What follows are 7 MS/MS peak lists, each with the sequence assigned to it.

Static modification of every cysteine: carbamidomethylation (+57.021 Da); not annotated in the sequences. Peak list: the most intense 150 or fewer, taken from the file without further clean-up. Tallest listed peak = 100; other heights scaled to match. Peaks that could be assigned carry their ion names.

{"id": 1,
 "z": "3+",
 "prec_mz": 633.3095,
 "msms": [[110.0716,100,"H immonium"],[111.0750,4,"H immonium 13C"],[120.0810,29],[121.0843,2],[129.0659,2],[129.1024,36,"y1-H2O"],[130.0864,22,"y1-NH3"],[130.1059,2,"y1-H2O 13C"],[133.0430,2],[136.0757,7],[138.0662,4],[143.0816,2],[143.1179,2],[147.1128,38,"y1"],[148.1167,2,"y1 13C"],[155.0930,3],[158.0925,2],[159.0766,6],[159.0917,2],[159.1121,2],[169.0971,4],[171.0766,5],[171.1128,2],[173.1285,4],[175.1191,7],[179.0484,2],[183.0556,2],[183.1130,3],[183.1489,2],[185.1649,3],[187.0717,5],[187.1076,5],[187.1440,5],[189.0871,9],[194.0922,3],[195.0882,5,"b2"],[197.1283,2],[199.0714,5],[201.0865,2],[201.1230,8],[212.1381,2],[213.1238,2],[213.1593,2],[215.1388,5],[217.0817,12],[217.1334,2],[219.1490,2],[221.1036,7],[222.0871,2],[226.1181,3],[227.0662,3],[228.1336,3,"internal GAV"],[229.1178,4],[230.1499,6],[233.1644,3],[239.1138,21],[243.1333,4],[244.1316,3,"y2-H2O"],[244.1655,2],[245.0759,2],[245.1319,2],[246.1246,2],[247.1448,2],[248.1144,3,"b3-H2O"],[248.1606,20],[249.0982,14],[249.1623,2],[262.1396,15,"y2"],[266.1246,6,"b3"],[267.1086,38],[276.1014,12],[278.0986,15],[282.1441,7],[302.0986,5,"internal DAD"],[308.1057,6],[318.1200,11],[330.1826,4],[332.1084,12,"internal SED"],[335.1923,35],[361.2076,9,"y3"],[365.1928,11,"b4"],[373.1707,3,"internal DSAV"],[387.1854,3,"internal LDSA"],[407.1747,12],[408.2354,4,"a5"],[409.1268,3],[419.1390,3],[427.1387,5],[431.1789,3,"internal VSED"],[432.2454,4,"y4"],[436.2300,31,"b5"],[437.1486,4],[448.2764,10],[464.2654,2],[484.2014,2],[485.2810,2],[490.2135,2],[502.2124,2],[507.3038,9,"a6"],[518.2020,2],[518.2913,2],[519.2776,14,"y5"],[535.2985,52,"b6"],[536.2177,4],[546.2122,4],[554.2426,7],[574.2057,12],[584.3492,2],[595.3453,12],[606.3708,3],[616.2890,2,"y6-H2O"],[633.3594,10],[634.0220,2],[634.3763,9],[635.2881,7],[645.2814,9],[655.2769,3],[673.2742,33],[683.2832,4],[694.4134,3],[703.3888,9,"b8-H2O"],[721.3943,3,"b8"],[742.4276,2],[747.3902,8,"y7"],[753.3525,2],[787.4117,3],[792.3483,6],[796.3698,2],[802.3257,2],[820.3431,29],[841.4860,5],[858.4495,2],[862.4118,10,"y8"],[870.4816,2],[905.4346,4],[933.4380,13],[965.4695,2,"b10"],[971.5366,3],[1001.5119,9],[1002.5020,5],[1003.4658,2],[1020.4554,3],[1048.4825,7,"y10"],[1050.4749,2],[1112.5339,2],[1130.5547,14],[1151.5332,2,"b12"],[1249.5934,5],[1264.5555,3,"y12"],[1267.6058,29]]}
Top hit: HGAVAVVSEDADLDSAVDK
Estimated confidence: secure, 99%
Formula: C79H128N22O32
Order not fixed by the main ion series: H1-G2, L13-D14

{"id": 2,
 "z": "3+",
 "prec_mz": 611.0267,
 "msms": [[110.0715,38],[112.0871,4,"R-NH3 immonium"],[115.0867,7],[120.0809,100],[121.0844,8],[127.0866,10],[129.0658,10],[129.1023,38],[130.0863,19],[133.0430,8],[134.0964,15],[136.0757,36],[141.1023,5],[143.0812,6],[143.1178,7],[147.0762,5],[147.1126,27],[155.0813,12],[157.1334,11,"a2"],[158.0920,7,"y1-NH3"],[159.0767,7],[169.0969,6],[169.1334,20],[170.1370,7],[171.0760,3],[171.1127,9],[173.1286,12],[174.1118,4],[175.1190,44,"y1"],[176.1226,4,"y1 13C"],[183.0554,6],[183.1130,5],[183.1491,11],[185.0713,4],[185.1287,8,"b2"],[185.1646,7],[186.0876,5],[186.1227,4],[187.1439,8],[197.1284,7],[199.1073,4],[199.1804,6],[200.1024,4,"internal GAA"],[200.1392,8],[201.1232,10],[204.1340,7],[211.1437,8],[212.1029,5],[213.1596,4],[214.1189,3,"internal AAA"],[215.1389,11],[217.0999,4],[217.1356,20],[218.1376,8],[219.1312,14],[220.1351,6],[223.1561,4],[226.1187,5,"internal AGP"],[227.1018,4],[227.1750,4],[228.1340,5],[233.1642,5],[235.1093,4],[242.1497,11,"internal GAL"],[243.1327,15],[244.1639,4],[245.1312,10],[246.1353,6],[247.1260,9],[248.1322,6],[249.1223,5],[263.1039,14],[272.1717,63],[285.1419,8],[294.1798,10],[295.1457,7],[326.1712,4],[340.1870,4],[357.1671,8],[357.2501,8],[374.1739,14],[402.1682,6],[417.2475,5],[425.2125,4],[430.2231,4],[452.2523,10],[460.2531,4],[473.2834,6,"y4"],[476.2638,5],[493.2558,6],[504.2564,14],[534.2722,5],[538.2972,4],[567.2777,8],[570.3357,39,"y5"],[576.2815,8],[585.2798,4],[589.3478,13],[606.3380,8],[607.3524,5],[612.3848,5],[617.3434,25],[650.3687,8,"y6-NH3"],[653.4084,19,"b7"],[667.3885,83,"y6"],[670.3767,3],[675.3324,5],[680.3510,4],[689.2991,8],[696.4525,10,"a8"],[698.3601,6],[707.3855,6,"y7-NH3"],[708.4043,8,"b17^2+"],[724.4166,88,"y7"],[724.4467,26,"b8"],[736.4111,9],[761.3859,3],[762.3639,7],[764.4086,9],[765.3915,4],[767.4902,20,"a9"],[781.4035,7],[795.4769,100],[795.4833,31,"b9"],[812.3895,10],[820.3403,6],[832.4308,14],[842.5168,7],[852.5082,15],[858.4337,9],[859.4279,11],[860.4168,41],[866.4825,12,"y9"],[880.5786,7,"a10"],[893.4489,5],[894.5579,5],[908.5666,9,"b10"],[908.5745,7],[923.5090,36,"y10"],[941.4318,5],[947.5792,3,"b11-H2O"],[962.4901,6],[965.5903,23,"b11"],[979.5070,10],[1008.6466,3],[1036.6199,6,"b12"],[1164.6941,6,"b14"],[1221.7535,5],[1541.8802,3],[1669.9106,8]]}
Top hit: ALRGALAAALGAAGPPGLQR
Estimated confidence: secure, 99%
Formula: C80H139N27O22
Protein's organism: Spodoptera frugiperda
Order not fixed by the main ion series: A1-L2, R3-A7, L18-Q19

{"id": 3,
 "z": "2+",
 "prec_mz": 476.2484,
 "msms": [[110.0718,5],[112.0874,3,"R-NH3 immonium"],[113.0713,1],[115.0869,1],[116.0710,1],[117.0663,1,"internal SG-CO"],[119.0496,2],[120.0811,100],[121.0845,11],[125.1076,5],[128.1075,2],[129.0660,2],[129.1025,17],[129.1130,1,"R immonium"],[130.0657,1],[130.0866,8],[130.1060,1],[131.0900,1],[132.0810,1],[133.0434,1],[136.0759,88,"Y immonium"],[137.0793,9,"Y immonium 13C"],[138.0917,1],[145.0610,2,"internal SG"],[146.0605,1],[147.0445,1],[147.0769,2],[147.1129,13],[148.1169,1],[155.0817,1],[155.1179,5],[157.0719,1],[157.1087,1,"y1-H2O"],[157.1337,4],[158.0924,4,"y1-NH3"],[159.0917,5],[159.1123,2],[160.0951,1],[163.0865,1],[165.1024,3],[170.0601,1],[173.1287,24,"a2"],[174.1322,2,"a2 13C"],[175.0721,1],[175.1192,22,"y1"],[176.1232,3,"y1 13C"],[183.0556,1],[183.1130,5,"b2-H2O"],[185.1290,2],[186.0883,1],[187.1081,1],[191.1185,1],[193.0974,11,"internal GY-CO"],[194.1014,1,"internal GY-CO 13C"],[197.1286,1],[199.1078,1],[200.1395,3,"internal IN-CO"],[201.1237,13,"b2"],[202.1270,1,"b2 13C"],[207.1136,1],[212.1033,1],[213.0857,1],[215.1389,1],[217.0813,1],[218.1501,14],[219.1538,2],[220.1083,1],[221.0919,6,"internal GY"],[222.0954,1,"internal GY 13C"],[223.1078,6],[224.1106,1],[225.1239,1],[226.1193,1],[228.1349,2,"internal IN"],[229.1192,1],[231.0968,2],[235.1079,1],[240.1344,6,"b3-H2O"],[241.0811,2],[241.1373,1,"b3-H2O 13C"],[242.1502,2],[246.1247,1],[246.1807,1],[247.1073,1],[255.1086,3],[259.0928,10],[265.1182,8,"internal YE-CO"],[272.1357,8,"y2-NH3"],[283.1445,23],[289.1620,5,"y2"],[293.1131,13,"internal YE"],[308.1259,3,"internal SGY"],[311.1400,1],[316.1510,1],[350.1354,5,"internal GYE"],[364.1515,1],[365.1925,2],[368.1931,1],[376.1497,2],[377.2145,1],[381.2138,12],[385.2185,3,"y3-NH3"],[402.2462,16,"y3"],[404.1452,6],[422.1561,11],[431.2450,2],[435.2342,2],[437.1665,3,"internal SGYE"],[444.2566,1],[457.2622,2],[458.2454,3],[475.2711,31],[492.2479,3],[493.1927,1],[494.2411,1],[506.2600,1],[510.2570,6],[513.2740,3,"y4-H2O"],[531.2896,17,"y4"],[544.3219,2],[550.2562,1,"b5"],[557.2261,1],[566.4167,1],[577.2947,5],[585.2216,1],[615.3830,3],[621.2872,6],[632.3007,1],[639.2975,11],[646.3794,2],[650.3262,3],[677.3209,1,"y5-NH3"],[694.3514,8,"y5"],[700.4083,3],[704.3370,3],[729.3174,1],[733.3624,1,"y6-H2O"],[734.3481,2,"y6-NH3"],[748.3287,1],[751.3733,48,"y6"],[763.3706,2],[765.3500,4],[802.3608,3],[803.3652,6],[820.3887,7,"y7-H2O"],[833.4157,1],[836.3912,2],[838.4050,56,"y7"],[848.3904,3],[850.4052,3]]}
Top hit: LSGYEINR
Estimated confidence: secure, 99%
Formula: C41H66N12O14
Protein's organism: Spodoptera frugiperda
Order not fixed by the main ion series: none

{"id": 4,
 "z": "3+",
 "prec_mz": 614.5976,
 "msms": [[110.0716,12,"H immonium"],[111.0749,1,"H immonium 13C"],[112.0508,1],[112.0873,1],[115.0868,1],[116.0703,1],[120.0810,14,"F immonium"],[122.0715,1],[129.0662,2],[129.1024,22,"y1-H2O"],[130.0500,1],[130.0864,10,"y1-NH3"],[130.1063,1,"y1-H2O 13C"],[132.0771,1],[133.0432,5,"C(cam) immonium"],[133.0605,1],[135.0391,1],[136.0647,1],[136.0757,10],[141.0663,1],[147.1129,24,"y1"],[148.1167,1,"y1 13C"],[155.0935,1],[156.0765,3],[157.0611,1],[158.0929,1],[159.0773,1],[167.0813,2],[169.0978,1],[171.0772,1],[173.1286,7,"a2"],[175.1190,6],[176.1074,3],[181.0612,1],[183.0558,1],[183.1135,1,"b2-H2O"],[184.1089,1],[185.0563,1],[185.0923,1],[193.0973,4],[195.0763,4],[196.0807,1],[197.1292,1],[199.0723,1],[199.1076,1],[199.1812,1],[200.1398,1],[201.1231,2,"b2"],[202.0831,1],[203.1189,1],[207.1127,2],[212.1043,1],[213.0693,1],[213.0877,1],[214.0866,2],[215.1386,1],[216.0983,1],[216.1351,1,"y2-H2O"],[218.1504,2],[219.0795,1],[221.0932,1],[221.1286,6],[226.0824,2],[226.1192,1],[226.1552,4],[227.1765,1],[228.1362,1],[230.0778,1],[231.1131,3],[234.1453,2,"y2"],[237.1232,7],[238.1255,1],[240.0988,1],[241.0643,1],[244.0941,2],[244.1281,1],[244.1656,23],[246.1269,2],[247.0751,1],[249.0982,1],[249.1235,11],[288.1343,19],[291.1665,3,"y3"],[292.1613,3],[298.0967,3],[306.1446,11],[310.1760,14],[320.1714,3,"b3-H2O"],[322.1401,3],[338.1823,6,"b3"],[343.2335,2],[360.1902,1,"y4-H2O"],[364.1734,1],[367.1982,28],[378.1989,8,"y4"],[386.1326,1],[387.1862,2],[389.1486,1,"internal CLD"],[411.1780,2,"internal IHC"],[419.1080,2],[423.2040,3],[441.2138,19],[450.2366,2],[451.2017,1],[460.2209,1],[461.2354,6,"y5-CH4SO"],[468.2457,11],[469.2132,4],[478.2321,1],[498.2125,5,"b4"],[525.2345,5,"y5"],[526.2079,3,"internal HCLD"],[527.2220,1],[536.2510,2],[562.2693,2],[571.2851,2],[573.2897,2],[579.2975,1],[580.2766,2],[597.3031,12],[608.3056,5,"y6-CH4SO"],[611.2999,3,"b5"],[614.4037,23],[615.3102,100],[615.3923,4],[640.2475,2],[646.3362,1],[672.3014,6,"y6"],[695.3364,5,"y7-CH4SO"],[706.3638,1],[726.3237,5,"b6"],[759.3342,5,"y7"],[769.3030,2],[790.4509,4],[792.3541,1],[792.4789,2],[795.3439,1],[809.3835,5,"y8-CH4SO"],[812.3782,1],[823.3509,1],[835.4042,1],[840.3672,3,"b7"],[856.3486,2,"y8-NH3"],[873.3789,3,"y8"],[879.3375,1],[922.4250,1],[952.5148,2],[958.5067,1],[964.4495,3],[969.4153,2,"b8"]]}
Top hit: SIHCLDNENSFM(+15.99)SGSK
Estimated confidence: secure, 99%
Formula: C74H116N22O29S2
Order not fixed by the main ion series: S1-I2

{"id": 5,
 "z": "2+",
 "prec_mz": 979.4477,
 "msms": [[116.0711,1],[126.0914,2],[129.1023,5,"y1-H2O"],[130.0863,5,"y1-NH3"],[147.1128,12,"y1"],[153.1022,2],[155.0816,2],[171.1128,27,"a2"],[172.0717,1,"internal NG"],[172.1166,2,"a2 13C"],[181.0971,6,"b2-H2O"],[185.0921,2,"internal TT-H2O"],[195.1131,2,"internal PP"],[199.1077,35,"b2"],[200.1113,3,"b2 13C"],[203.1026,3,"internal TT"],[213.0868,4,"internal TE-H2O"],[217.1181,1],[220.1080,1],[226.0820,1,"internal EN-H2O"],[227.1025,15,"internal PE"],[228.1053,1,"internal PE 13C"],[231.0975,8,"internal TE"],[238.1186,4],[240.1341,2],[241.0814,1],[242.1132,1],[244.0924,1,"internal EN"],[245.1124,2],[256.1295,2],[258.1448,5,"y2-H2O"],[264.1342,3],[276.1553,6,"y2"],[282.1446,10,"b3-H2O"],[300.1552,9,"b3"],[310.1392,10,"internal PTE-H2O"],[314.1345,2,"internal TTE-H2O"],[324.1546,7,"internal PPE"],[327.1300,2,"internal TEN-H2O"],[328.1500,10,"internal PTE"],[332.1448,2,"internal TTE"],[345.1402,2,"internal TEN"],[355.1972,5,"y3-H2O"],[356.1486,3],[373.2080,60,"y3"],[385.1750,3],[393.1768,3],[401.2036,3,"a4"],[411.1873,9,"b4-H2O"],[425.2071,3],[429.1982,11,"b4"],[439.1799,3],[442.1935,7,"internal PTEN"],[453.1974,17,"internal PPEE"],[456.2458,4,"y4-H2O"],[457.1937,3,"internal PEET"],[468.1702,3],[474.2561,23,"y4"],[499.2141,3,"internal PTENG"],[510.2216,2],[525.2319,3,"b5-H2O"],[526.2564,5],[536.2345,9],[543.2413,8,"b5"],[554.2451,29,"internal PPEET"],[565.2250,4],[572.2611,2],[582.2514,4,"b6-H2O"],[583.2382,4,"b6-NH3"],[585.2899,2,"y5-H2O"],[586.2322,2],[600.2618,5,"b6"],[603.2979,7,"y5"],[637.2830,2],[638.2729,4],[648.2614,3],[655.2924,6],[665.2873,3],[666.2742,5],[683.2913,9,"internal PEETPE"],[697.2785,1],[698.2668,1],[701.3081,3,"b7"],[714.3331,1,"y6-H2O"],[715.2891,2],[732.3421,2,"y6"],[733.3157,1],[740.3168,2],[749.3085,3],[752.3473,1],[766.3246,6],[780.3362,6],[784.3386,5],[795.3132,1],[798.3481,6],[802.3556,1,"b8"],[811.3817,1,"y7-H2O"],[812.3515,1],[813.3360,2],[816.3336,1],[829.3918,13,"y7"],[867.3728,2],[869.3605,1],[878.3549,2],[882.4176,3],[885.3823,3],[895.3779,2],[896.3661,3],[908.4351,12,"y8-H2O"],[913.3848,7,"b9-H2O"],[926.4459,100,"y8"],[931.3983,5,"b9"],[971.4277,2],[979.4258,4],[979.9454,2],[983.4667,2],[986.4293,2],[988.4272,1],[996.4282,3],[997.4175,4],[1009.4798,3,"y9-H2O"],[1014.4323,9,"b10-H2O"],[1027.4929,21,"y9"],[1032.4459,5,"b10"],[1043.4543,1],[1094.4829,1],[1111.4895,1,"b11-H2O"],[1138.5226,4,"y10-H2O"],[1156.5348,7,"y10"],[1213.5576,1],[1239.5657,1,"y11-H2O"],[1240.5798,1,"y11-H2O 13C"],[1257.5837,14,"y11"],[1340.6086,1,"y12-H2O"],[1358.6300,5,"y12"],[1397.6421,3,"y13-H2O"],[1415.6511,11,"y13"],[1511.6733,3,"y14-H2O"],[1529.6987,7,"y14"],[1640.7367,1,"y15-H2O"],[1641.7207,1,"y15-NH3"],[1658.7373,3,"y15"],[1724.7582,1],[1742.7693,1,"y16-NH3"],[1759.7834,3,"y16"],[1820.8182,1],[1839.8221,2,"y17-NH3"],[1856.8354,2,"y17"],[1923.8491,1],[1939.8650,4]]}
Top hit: TPTENGTTETPPEETPEK
Estimated confidence: secure, 99%
Formula: C81H128N20O36
Order not fixed by the main ion series: none

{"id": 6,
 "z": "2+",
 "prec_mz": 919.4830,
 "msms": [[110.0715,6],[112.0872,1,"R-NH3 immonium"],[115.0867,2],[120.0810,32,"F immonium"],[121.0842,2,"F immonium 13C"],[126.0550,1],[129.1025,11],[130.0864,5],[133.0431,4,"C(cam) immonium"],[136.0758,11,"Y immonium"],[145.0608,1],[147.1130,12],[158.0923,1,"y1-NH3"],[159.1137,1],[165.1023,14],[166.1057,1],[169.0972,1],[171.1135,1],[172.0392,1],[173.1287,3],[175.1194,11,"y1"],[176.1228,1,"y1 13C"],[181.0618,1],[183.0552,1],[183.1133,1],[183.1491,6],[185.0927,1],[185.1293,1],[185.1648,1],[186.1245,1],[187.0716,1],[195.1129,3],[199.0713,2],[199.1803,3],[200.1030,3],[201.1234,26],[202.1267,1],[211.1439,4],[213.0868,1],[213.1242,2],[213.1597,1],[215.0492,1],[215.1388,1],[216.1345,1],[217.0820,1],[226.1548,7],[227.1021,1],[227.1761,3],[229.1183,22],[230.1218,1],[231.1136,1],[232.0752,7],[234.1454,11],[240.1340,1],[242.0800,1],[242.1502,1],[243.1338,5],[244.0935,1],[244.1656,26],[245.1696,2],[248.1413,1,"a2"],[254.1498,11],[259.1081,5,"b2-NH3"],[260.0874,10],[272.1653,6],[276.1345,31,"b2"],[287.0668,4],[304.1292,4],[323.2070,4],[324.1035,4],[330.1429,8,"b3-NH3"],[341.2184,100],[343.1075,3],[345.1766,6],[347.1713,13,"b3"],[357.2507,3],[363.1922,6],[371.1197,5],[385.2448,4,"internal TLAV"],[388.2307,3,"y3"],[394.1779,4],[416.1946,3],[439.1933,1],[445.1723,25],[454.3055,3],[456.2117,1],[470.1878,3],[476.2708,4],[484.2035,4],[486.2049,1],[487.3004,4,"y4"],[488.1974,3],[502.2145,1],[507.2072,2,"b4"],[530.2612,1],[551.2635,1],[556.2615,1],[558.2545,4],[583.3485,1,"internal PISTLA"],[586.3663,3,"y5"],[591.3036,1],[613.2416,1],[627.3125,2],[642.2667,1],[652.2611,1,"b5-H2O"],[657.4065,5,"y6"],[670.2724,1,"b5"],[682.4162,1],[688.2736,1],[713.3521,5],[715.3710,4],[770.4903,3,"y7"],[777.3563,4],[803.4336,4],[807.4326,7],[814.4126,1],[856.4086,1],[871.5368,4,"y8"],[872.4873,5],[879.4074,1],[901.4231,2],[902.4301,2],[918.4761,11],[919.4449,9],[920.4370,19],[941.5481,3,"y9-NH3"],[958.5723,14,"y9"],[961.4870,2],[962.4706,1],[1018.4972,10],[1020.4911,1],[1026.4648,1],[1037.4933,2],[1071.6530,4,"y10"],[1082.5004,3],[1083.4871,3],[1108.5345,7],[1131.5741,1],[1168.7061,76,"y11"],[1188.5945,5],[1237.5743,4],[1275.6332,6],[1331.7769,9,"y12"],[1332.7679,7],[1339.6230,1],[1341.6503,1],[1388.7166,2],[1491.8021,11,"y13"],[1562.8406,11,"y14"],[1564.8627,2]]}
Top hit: FQACYPISTLAVVNVR
Estimated confidence: secure, 99%
Formula: C83H132N22O23S
Order not fixed by the main ion series: F1-Q2, N14-V15

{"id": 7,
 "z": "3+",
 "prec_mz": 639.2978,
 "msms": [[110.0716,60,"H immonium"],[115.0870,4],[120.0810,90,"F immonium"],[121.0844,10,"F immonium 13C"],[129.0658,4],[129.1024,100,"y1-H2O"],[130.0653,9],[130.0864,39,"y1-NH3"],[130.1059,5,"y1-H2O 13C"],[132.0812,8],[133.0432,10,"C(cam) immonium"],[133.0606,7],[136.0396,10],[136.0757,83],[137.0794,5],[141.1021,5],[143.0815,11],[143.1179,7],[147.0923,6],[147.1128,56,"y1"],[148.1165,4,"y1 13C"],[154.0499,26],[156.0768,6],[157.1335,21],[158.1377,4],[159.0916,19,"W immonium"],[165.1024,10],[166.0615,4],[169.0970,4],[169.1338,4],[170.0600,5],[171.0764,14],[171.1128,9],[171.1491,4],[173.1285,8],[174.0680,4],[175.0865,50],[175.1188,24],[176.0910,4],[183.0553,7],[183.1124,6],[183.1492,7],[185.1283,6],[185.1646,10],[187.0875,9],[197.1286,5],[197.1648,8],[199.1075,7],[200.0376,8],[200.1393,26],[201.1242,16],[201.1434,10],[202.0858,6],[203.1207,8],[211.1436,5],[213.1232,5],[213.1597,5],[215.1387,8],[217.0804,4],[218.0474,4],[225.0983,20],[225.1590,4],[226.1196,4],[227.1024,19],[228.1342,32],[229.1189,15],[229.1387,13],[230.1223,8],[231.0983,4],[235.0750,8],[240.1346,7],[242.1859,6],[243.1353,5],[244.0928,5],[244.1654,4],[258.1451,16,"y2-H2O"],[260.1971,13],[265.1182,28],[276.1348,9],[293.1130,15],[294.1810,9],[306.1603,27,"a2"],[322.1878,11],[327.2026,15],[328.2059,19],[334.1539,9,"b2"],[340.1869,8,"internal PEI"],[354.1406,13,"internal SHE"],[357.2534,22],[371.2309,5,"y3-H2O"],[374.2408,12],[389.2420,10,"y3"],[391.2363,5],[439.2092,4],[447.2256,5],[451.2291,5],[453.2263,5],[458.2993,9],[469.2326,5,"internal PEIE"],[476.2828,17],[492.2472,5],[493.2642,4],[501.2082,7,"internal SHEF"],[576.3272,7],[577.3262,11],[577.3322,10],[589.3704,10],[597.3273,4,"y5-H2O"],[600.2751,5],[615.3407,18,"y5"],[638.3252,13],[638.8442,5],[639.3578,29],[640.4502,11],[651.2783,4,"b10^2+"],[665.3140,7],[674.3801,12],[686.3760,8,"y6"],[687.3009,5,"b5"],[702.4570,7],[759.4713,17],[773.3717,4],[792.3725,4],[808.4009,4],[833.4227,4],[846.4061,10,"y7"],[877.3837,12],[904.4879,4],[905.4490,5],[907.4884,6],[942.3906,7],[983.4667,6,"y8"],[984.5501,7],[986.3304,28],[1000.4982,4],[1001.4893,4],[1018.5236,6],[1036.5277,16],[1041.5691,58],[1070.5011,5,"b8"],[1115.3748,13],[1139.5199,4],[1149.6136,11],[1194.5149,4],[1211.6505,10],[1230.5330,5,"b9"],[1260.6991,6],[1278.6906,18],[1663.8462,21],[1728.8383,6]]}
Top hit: FWSHEFVHCAPEIEK
Estimated confidence: secure, 99%
Formula: C89H122N22O24S
Protein's organism: Spodoptera frugiperda
Order not fixed by the main ion series: F1-W2, S3-E5, F6-V7, P11-E12, I13-E14

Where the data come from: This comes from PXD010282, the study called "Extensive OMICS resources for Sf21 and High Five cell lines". Species in the dataset: Spodoptera frugiperda and Trichoplusia ni. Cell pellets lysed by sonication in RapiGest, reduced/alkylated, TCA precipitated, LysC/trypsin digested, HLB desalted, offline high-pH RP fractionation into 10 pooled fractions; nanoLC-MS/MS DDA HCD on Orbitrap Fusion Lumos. Protease used: trypsin. Fragment peaks have been charge-reduced to 1+ wherever their charge could be determined.